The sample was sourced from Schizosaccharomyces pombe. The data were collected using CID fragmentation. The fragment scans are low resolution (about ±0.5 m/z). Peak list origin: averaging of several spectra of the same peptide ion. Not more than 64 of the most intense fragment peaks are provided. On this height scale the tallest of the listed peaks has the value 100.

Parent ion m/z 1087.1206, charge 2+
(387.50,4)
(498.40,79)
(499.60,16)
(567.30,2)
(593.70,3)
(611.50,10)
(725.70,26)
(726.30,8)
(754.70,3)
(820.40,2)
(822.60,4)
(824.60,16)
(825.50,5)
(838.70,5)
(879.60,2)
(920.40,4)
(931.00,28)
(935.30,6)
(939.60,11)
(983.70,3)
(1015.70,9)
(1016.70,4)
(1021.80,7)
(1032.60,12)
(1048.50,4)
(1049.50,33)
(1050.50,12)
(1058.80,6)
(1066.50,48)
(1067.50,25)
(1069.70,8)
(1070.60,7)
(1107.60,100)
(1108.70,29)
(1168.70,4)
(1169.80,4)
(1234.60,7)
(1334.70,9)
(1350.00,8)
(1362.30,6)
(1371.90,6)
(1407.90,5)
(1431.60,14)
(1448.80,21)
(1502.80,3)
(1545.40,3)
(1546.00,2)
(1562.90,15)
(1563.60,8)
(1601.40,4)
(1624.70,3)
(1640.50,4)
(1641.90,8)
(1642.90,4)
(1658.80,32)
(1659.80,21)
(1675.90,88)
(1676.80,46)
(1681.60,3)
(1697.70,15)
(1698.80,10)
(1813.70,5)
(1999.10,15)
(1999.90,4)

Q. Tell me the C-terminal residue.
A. Arginine, R.

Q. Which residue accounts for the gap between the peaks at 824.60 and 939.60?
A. Observed difference: 115.00. Matching residue: aspartate (D). Residue mass: 115.03.

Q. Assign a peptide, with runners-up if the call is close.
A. AELALLNNNLPADVNIPLLR - 99%

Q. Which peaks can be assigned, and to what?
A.
m/z 498.40: y4+ or b5+
m/z 611.50: y5+ or b6+
m/z 725.70: y6+ or b7+
m/z 822.60: b8-NH3+
m/z 824.60: y7+
m/z 825.50: y7+ M+1
m/z 838.70: y15++
m/z 931.00: y17++
m/z 939.60: y8+
m/z 1048.50: b10-H2O+
m/z 1049.50: b10-NH3+
m/z 1050.50: b10-NH3+ M+1
m/z 1066.50: b10+
m/z 1067.50: b10+ M+1
m/z 1107.60: y10+
m/z 1108.70: y10+ M+1
m/z 1234.60: b12+
m/z 1334.70: y12+
m/z 1350.00: b13+
m/z 1431.60: b14-NH3+ or y13-NH3+
m/z 1448.80: y13+ or b14+
m/z 1562.90: y14+ or b15+
m/z 1658.80: b16-NH3+ or y15-NH3+
m/z 1675.90: y15+ or b16+
m/z 1999.10: b19+
m/z 1999.90: b19+ M+1

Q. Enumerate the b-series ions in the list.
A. b10, b12, b13 and b19.

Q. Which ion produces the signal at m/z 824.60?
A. mz=824.60; ion=y7+; description=the last 7 residues (VNIPLLR), charge 1+